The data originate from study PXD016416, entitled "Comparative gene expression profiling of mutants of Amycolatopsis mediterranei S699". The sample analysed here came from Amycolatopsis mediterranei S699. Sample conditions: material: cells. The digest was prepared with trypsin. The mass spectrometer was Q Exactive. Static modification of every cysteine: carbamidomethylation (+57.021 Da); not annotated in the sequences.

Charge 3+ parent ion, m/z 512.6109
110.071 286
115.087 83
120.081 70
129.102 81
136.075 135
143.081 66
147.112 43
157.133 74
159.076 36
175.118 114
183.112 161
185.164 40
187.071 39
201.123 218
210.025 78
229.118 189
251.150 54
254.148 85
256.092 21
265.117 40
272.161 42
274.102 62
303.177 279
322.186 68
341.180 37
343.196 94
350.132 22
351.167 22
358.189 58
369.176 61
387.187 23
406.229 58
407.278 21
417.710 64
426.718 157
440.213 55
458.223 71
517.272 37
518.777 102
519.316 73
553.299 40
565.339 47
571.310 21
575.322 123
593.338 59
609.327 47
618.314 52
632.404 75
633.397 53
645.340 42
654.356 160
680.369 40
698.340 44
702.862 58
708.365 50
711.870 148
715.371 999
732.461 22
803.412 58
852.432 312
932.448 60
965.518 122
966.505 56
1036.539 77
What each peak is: 110.071 -> H immonium; 159.076 -> internal GT; 175.118 -> y1; 201.123 -> a2; 229.118 -> b2; 251.150 -> internal LH; 254.148 -> internal GTL-H2O; 256.092 -> internal DGT-H2O; 272.161 -> internal GTL; 274.102 -> internal DGT; 303.177 -> y3; 322.186 -> internal ALH; 343.196 -> internal GTLA; 358.189 -> y7(2+); 369.176 -> b4-H2O; 387.187 -> b4; 417.710 -> y8-H2O(2+); 426.718 -> y8(2+); 517.272 -> y5; 518.777 -> y10(2+); 553.299 -> b6-H2O; 571.310 -> b6; 575.322 -> y11(2+); 618.314 -> y6; 654.356 -> y13(2+); 698.340 -> y7-NH3; 702.862 -> y14-H2O(2+); 711.870 -> y14(2+); 715.371 -> y7; 852.432 -> y8; 965.518 -> y9
Likeliest peptide: LDGTLALHPTVDGAR
Estimated confidence: 99%
Other possibilities: none close
Mods: none
Share of listed intensity explained: 68%
Backbone bonds with an ion: 11 of 14
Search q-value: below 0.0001
From protein: Anti-sigma factor antagonist (RAM_15870, A0A9R0NW19)
Protein positions: 101-115
Organism: Amycolatopsis mediterranei
Neutral mass: 1534.811 Da
Residues whose order the peaks leave open: G3-T4, V11-D12, G13-A14